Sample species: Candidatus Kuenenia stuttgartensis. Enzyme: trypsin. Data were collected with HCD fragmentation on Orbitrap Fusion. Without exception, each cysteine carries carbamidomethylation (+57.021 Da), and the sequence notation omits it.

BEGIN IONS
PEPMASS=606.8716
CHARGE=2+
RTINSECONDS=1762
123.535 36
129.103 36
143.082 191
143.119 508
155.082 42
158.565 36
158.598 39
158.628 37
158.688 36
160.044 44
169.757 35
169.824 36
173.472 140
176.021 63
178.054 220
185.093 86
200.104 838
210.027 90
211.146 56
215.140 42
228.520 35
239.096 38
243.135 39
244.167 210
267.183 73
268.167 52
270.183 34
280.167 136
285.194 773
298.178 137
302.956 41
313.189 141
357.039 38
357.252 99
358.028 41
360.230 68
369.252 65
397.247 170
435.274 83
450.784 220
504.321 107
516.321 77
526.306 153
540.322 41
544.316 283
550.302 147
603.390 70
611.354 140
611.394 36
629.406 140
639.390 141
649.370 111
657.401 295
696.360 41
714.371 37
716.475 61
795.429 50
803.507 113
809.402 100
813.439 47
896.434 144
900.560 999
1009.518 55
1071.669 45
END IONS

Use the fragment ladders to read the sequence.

Converting the precursor at m/z 606.8716 (2+) to neutral mass gives 1211.729 Da.

y series, read from the C-terminus, beginning at water plus a proton (19.018):
y2 244.167: +225.149 = a gap that may be K + P (this step gives no order)
y3 357.252: +113.085 = L/I
y4 504.321: +147.069 = F
y5 603.390: +99.069 = V
y6 716.475: +113.085 = L/I
y7 803.507: +87.032 = S
y8 900.560: +97.053 = P
Delta mass, final y ion to intact peptide (MH+): 312.18 = unidentified residues

b series, reading in from the N-terminus, initial value a proton (1.007):
b2 143.082: +142.075 = maybe A + A
b3 200.104: +57.022 = G
b4 313.189: +113.085 = L/I

Combined: [142.075]GLPSLVFL[225.149]. These steps give only the mass of each gap. Any L could be I.

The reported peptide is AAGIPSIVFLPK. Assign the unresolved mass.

- AA: calculated 142.074, observed 142.075
- PK: calculated 225.148, observed 225.149
Total: 1211.728 Da calculated, 1211.729 Da from the precursor.

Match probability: 99%
Ions assigned: 244.167 y2, 357.252 y3, 504.321 y4, 603.390 y5, 716.475 y6, 803.507 y7, 900.560 y8, 450.784 y8(2+), 143.082 b2, 200.104 b3, 313.189 b4, 129.103 y1-H2O, 285.194 a4, 268.167 int(GIP), 280.167 int(IPS-H2O), 298.178 int(IPS), 360.230 int(IVF), 397.247 int(PSIV), 544.316 int(PSIVF), 657.401 int(PSIVFL)